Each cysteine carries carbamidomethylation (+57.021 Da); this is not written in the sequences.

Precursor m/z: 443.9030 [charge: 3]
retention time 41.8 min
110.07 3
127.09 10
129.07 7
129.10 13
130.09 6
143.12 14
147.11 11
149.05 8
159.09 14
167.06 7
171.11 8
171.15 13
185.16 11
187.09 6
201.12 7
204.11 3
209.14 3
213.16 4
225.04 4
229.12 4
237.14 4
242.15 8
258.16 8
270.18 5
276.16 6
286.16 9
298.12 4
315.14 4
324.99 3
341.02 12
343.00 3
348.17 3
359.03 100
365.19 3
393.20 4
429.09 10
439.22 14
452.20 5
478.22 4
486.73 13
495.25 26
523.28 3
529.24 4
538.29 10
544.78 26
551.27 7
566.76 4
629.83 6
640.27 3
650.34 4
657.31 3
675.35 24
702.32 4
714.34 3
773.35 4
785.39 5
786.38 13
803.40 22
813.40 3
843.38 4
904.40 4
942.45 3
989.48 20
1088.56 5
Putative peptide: AGIVWQHVYEK (almost certain, 99%)
PTMs: none | Precursor mass error: -0.4 ppm | Share of listed intensity explained: 59% | Bond coverage: 10 of 10 | From protein: RAC-alpha serine/threonine-protein kinase (AKT1, P31749) | Measured neutral mass: 1328.687 Da
Ion assignments:
  495.25 y(7)^2
  544.78 y(8)^2
  675.35 y(5)
  803.40 y(6)
  989.48 y(7)
  159.09 W immonium
  439.22 y(3)
  143.12 GI-28 internal
  129.10 y(1)-18
  786.38 y(6)-17
  486.73 y(7)-17^2
  185.16 IV-28 internal
  147.11 y(1)
  538.29 y(4)
  286.16 VW internal
  171.11 GI internal
  258.16 VW-28 internal
  242.15 b(3)
  551.27 VWQH internal
  129.07 b(2)
  276.16 y(2)
  130.09 y(1)-17
  629.83 y(10)^2
  785.39 y(6)-18
  1088.56 y(8)
  452.20 WQH internal
  270.18 GIV internal
  393.20 y(6)-18^2
  529.24 HVYE internal
  315.14 WQ internal
  237.14 HV internal
  213.16 IV internal
  110.07 H immonium
  365.19 QHV internal
  209.14 HV-28 internal

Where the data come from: Organism: Homo sapiens. The data were collected using HCD fragmentation.